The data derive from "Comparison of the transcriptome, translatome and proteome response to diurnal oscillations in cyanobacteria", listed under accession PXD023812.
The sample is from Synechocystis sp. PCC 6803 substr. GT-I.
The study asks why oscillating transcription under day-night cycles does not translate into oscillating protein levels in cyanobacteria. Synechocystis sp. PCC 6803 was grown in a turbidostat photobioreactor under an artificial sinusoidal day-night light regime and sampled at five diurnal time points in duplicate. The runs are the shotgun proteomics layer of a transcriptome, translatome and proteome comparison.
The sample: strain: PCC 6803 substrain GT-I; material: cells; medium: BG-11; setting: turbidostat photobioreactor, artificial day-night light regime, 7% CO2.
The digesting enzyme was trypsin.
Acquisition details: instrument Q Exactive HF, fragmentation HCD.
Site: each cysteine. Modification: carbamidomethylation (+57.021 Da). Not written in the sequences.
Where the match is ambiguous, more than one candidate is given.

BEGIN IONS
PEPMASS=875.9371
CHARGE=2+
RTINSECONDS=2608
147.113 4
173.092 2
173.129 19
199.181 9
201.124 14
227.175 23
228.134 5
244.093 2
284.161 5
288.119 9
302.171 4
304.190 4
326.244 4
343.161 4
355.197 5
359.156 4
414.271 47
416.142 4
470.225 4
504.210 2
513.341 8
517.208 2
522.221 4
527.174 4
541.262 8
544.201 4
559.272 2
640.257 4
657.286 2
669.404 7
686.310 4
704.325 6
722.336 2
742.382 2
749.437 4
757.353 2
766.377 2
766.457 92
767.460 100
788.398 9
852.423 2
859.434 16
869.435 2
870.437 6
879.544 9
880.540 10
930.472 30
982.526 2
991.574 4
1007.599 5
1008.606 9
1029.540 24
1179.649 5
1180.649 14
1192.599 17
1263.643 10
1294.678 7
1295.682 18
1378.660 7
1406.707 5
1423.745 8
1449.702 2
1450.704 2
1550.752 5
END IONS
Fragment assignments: [(147.113, "y1"), (414.271, "y4"), (513.341, "y5"), (788.398, "y7"), (859.434, "y8"), (930.472, "y9"), (1029.540, "y10"), (1192.599, "y11"), (1263.643, "y12"), (1378.660, "y13"), (1449.702, "y14"), (1550.752, "y15"), (201.124, "b2"), (302.171, "b3"), (559.272, "b6"), (722.336, "b7"), (284.161, "b3-H2O"), (355.197, "b4-H2O"), (470.225, "b5-H2O"), (541.262, "b6-H2O"), (704.325, "b7-H2O"), (173.129, "a2"), (288.119, "internal TAD"), (359.156, "internal TADA"), (1450.704, "y14 13C")]
Suggested sequence: TVTADAYVAACDVPGIK
Estimated confidence: 0.99
PTMs: only the fixed ones | Mass error: -0.6 ppm | Matched intensity: 40% | Protein match: Zeta-carotene desaturase (crtQ, P74306) | Protein positions: 270-286 | Species: Synechocystis sp. | Precursor neutral mass: 1749.860 Da | Order taken from the database: T1-V2, C11-D12, P14-I16
Probable co-eluting peptide: LLVQDGDQIPPGAVVAR (2+), giving b2 227.175, b3 326.244, y7 669.404, y8 766.457, b8 869.435, y9 879.544, b9 982.526, y10 1007.599, y12 1179.649, y13 1294.678